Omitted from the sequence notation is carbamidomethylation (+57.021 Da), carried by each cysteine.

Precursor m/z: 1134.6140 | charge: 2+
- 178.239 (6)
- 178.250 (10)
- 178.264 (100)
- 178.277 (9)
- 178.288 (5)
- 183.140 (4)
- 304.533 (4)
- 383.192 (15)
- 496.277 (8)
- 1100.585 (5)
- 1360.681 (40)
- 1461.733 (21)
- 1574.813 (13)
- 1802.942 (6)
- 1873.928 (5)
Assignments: 1360.681 y(12), 1461.733 y(13), 1574.813 y(14), 1802.942 y(16), 383.192 PVAD internal, 496.277 PVADI internal
Interpretation: VVPVADIITPNQFEAELLSGR
Confidence: 60%
Other contenders: none of these, probability 40%
Neutral mass: 2267.213 Da

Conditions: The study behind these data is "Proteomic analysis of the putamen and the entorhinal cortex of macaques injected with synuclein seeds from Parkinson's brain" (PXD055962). Sample conditions: organism: Papio (baboon). Peptides were generated by digestion with trypsin. Acquisition: HCD on Orbitrap Fusion Lumos.